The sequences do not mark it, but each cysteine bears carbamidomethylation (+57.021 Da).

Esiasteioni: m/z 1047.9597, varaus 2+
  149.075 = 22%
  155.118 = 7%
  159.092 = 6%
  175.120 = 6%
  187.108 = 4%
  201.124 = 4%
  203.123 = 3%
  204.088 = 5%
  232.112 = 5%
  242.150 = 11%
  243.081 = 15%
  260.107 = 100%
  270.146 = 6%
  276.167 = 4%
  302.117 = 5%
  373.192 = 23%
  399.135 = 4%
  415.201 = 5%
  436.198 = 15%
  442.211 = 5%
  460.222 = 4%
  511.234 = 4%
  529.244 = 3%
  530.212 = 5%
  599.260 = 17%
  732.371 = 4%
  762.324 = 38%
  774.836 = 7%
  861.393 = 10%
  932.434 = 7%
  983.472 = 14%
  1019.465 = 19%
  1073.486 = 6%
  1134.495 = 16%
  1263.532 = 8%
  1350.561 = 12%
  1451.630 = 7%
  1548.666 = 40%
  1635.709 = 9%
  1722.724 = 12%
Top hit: MQLSSPTSEDSAVYYCTR (prob. 99%)
Mods: only the fixed ones; Formula: C87H135N23O33S2; Precursor error: +0.7 ppm; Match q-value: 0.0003
Assigned peaks:
b(2) 260.107
y(13) 1548.666
y(5) 762.324
b(3) 373.192
y(8) 1019.465
y(4) 599.260
y(9) 1134.495
b(2)-NH3 243.081
y(3) 436.198
y(15) 1722.724
y(11) 1350.561
int. QL 242.150
y(6) 861.393
y(14) 1635.709
y(10) 1263.532
y(7) 932.434
y(13)^2 774.836
y(12) 1451.630
y(1) 175.120
b(4)-H2O 442.211
int. PTSED 530.212
a(2) 232.112
b(4) 460.222
y(2) 276.167
int. LS 201.124
b(5)-H2O 529.244

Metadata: Proteolysis was carried out with trypsin. Precursors were fragmented using HCD; instrument: Q Exactive HF.